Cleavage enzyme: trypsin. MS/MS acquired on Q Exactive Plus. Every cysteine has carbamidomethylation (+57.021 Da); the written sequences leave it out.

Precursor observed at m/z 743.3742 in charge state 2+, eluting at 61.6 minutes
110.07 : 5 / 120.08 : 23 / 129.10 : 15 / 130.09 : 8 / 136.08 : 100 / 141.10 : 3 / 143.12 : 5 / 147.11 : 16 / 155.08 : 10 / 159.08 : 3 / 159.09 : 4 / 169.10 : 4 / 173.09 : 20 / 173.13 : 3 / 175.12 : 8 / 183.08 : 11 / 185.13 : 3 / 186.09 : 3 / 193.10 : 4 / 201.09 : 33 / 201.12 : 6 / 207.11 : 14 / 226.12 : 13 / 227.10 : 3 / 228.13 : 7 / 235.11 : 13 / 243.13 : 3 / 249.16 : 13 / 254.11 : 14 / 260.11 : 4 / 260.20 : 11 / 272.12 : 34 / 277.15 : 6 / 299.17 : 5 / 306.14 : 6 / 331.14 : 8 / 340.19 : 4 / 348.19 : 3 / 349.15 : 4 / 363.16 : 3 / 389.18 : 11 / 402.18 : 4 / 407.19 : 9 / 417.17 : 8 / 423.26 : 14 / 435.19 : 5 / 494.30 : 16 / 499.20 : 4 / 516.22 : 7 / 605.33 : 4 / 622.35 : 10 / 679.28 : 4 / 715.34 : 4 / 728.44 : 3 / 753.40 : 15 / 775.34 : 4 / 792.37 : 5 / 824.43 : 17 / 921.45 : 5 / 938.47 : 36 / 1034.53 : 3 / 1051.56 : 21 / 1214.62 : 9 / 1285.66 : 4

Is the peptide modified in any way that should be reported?
Modifications to report: none.

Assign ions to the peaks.
y1 (147.11) | y2 (260.20) | y3 (423.26) | y4 (494.30) | y5 (622.35) | y6 (753.40) | y7 (824.43) | y8 (938.47) | y9 (1051.56) | y10 (1214.62) | y11 (1285.66) | b2 (201.09) | b3 (272.12) | b4 (435.19) | y1-18 (129.10) | y1-17 (130.09) | y5-17 (605.33) | y8-17 (921.45) | y9-17 (1034.53) | b2-18 (183.08) | b3-18 (254.11) | b4-18 (417.17) | b7-18 (715.34) | a2 (173.09) | a4 (407.19) | internal-NA (186.09) | internal-AY-28 (207.11) | internal-LN (228.13) | internal-AY (235.11) | internal-YL-28 (249.16) | internal-MQ (260.11) | internal-YL (277.15) | internal-LNA (299.17) | internal-AAY (306.14) | internal-AMQ (331.14) | internal-AYL (348.19) | internal-QAY (363.16) | internal-AMQA (402.18) | Imm-Y (136.08)

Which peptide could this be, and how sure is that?
EAAYLNAMQAYLK
P(correct): 0.99

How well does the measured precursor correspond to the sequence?
We calculate m/z 743.3740, so the error is +0.3 ppm.

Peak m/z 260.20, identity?
The peak at m/z 260.20 comes from y2, that is, the last 2 residues (LK), charge 1+.